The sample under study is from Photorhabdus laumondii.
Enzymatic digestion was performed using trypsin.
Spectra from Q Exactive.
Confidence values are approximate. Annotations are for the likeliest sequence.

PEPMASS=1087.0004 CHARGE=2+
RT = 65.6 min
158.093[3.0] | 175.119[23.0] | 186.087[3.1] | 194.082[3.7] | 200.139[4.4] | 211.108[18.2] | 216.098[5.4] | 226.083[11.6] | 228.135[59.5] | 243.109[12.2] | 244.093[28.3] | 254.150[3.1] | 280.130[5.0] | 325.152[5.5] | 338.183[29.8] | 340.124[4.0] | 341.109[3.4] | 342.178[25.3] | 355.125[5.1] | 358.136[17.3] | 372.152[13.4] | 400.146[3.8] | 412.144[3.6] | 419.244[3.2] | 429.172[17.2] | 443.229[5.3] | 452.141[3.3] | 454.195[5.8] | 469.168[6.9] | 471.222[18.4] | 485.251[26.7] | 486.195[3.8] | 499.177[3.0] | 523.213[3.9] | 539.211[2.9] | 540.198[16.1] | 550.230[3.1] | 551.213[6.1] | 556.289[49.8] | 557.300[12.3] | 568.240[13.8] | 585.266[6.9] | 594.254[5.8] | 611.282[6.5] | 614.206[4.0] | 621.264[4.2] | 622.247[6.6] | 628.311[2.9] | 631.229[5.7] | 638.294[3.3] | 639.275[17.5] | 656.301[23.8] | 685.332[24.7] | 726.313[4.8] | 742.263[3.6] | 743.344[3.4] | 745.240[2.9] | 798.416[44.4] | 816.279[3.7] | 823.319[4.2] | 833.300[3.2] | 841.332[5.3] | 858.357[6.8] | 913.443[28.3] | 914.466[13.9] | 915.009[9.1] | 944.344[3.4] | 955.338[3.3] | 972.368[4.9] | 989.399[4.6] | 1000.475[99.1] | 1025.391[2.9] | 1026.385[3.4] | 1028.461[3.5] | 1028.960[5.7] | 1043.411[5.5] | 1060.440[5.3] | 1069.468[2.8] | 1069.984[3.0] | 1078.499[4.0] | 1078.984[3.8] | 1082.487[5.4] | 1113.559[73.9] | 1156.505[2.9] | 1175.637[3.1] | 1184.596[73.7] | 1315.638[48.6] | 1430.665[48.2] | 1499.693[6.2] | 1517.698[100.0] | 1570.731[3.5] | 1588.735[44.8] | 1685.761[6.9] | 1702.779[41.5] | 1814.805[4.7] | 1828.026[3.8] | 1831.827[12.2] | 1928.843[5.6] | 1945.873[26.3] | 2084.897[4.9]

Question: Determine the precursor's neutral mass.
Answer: That works out to 2171.986 Da: (m/z − 1.00728) × 2.

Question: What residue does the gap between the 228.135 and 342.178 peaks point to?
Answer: The gap amounts to 114.043; the matching residue is asparagine (N) at residue mass 114.043.

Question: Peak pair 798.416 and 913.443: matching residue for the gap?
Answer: A difference of 115.027 is observed; it matches aspartate (D), residue mass 115.027.

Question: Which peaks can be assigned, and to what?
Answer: [(175.12, "y1"), (338.18, "y2"), (485.25, "y3"), (556.29, "y4"), (685.33, "y5"), (798.42, "y6"), (913.44, "y7"), (1000.48, "y8"), (1113.56, "y9"), (1184.60, "y10"), (1315.64, "y11"), (1430.67, "y12"), (1517.70, "y13"), (1588.74, "y14"), (1702.78, "y15"), (1831.83, "y16"), (1945.87, "y17"), (228.14, "b2"), (342.18, "b3"), (471.22, "b4"), (585.27, "b5"), (656.30, "b6"), (858.36, "b8"), (989.40, "b9"), (1060.44, "b10"), (158.09, "y1-NH3"), (1499.69, "y13-H2O"), (1570.73, "y14-H2O"), (1685.76, "y15-NH3"), (1814.81, "y16-NH3"), (1928.84, "y17-NH3"), (1028.46, "y18-H2O^2"), (1028.96, "y18-NH3^2"), (211.11, "b2-NH3"), (325.15, "b3-NH3"), (454.20, "b4-NH3"), (568.24, "b5-NH3"), (638.29, "b6-H2O"), (639.28, "b6-NH3"), (726.31, "b7-NH3"), (841.33, "b8-NH3"), (972.37, "b9-NH3"), (1043.41, "b10-NH3"), (1156.51, "b11-NH3"), (200.14, "a2"), (443.23, "a4"), (628.31, "a6"), (186.09, "internal-NA"), (216.10, "internal-NE-CO"), (226.08, "internal-NE-H2O"), (243.11, "internal-QN"), (244.09, "internal-NE"), (340.12, "internal-NEN-H2O"), (358.14, "internal-NEN"), (372.15, "internal-QNE"), (429.17, "internal-NENA"), (486.20, "internal-QNEN"), (557.30, "y4 isotope")]

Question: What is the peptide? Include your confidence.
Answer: VQNENASDMALSDLEAFYR
Est. probability: 99%
Competing matches: none found